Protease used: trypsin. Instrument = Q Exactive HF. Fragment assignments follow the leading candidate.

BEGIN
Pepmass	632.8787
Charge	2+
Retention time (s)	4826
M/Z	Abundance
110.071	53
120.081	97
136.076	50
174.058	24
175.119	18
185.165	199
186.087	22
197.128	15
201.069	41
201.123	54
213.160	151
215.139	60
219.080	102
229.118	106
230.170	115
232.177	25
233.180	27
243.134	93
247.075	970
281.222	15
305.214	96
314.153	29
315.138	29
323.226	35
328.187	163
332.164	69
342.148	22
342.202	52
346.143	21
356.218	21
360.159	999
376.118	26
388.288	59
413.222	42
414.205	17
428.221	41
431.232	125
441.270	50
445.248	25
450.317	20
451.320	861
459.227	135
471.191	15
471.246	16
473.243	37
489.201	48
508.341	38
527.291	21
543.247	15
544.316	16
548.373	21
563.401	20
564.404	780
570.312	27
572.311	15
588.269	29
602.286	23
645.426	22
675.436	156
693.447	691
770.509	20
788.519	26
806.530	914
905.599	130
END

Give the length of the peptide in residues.
Residues: 8.

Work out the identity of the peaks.
451.320 (y1), 564.404 (y2), 693.447 (y3), 806.530 (y4), 905.599 (y5), 247.075 (b2), 360.159 (b3), 459.227 (b4), 572.311 (b5), 675.436 (y3-H2O), 788.519 (y4-H2O), 342.148 (b3-H2O), 219.080 (a2), 332.164 (a3), 431.232 (a4), 544.316 (a5), 185.165 (LV-CO internal), 201.123 (DL-CO internal), 213.160 (LV internal), 215.139 (LE-CO internal), 229.118 (DL internal), 243.134 (LE internal), 328.187 (DLV internal), 342.202 (VLE internal), 356.218 (LEL internal), 441.270 (DLVL internal), 305.214 (intact tag)

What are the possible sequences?
MDLVLELK(+304.21)
Match probability: 0.99

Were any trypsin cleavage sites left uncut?
Count: 0.

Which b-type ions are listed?
b2, b3, b4 and b5.

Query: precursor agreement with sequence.
The computed m/z is 632.8789; the error is therefore -0.4 ppm.